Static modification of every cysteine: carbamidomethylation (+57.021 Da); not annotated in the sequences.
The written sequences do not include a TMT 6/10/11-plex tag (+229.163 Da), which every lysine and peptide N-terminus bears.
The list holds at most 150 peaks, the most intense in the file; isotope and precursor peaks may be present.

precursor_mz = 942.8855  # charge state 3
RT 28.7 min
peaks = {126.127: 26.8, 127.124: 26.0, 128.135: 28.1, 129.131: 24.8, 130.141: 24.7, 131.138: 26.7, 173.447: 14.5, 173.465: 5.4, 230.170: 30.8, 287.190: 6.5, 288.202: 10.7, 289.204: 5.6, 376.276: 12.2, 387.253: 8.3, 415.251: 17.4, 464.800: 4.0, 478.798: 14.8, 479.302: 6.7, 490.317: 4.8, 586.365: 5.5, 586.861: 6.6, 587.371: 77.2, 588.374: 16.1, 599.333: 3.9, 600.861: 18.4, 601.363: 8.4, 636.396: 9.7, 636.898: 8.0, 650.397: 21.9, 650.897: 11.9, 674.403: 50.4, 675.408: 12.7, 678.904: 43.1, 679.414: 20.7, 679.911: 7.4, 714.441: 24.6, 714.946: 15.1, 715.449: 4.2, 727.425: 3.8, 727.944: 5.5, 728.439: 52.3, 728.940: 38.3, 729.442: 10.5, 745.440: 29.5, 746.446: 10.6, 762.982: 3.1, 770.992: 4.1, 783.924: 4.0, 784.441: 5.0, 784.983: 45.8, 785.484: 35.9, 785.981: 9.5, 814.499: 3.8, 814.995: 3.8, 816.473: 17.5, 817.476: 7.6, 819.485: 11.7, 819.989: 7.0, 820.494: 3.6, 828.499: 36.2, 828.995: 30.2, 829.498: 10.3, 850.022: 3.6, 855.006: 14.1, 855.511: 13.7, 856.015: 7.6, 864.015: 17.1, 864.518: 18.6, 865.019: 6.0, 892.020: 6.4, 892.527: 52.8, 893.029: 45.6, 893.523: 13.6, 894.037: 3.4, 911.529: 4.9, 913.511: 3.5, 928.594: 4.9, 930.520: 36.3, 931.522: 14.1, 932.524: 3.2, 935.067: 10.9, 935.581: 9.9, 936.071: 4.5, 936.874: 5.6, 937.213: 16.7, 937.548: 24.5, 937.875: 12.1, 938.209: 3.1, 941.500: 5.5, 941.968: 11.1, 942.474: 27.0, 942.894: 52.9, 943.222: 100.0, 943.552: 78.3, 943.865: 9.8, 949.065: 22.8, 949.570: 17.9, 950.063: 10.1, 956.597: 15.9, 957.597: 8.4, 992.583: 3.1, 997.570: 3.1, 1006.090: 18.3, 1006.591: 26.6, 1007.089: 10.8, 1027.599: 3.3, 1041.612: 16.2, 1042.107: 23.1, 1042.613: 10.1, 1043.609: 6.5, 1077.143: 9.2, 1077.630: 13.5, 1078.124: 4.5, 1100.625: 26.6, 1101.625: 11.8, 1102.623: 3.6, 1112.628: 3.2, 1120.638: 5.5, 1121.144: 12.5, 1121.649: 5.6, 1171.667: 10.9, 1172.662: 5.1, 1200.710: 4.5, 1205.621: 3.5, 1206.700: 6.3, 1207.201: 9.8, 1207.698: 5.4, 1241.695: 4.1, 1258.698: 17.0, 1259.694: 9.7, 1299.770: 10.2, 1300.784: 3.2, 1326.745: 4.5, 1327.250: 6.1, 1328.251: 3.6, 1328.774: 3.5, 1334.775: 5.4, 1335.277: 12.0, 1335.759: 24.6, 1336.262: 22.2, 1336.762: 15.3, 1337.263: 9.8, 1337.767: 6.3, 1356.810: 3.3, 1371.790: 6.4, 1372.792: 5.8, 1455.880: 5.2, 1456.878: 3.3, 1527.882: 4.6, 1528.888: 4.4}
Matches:
- GQPSKPFVGVLSAGINAASPNK	very high
Share of listed intensity explained: 71%
Bond coverage: 19 of 21
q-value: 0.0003
Protein's organism: Escherichia coli
Measured neutral mass: 2825.635 Da
Stretches of unproven order: P3-S4, P6-F7
Identified fragments: 126.127 reporter; 127.124 reporter; 128.135 reporter; 129.131 reporter; 130.141 reporter; 131.138 reporter; 230.170 tag ion; 287.190 b1; 376.276 y1; 387.253 a2; 415.251 b2; 478.798 b5^2; 479.302 b5^2 M+1; 490.317 y2; 587.371 y3; 588.374 y3 M+1; 599.333 b4; 600.861 b7^2; 601.363 b7^2 M+1; 650.397 b8^2; 650.897 b8^2 M+1; 674.403 y4; 675.408 y4 M+1; 678.904 b9^2; 727.425 y5-H2O; 728.439 b10^2; 728.940 b10^2 M+1; 729.442 b10^2 M+2; 745.440 y5; 746.446 y5 M+1; 784.983 b11^2; 785.484 b11^2 M+1; 785.981 b11^2 M+2; 816.473 y6; 817.476 y6 M+1; 819.485 b12-H2O^2; 819.989 b12-H2O^2 M+1; 820.494 b12-H2O^2 M+2; 828.499 b12^2; 828.995 b12^2 M+1; 829.498 b12^2 M+2; 855.006 b13-H2O^2; 855.511 b13-H2O^2 M+1; 856.015 b13-H2O^2 M+2; 864.015 b13^2; 864.518 b13^2 M+1; 865.019 b13^2 M+2; 892.527 b14^2; 893.029 b14^2 M+1; 893.523 b14^2 M+2; 913.511 y7-NH3; 928.594 a5; 930.520 y7; 931.522 y7 M+1; 932.524 y7 M+2; 936.874 precursor-H2O^3; 937.213 precursor-NH3^3; 937.548 precursor-NH3^3 M+1; 937.875 precursor-NH3^3 M+2; 938.209 precursor-NH3^3 M+3; 949.065 b15^2; 949.570 b15^2 M+1; 950.063 b15^2 M+2; 956.597 b5; 957.597 b5 M+1; 997.570 b16-NH3^2; 1006.090 b16^2; 1006.591 b16^2 M+1; 1007.089 b16^2 M+2; 1041.612 b17^2; 1042.107 b17^2 M+1; 1042.613 b17^2 M+2; 1077.143 b18^2; 1100.625 y9; 1101.625 y9 M+1; 1102.623 y9 M+2; 1120.638 b19^2; 1121.144 b19^2 M+1; 1121.649 b19^2 M+2; 1171.667 y10; 1172.662 y10 M+1; 1200.710 b7; 1206.700 y20^2; 1207.201 y20^2 M+1; 1207.698 y20^2 M+2; 1258.698 y11; 1259.694 y11 M+1; 1299.770 b8; 1300.784 b8 M+1; 1356.810 b9; 1371.790 y12; 1372.792 y12 M+1; 1455.880 b10; 1456.878 b10 M+1; 1527.882 y14; 1528.888 y14 M+1

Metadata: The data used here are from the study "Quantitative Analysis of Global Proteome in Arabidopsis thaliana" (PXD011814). The analysed material came from Arabidopsis thaliana. Conditions of this sample: material: seedling. The proteins underwent trypsin digestion. Data were collected with HCD fragmentation on Q Exactive.